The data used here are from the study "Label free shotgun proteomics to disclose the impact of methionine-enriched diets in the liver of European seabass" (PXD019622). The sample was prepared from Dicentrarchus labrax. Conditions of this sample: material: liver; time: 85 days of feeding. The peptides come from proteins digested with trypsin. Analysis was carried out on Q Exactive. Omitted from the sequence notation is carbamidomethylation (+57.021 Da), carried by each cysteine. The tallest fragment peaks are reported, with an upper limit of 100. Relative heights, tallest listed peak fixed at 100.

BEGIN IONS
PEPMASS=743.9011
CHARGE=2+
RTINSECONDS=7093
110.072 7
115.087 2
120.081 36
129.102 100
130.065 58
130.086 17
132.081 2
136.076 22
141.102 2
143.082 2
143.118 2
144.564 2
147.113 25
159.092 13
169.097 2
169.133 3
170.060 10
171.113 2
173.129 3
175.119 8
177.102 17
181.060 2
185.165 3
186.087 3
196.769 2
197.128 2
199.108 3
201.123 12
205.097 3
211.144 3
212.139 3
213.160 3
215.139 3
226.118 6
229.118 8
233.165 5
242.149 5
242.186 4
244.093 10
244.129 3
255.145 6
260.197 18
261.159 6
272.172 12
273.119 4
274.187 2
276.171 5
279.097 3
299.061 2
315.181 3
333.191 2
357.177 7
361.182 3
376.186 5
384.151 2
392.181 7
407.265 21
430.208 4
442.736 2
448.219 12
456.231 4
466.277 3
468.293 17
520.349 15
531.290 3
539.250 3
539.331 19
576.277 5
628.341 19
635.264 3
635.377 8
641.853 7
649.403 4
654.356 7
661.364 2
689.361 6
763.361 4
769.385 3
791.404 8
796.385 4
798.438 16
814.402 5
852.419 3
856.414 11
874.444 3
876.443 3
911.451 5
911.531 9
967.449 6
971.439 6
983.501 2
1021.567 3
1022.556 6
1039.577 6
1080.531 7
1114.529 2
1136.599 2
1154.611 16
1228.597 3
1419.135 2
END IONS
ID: GFKDQIYDIFLK (confident)
Molecular formula: C72H107N15O19
Calculated mass: 1485.7868 Da
Matched intensity: 53%
Source protein: RNA helicase (LOC127349463, A0A8C4EDY4)
Protein positions: 236-247
Taxon: Dicentrarchus labrax
Order not shown by the fragments: G1-F2
Peaks accounted for:
- 129.102: y1-H2O
- 120.081: imm. F
- 147.113: y1
- 136.076: imm. Y
- 407.265: y3
- 260.197: y2
- 177.102: a2
- 130.086: y1-NH3
- 798.438: y6
- 1154.611: y9
- 520.349: y4
- 448.219: b4
- 911.531: y7
- 635.377: y5
- 392.181: int. IYD
- 357.177: int. DQI
- 641.853: y10 2+
- 1080.531: b9
- 689.361: b6
- 967.449: b8
- 1039.577: y8
- 1022.556: y8-NH3
- 576.277: b5
- 376.186: int. DIF
- 430.208: b4-H2O
- 242.186: y2-H2O
- 315.181: b3-H2O
- 205.097: b2
- 852.419: b7
- 539.250: int. YDIF
- 1021.567: y8-H2O
- 1136.599: y9-H2O
- 333.191: b3
- 661.364: a6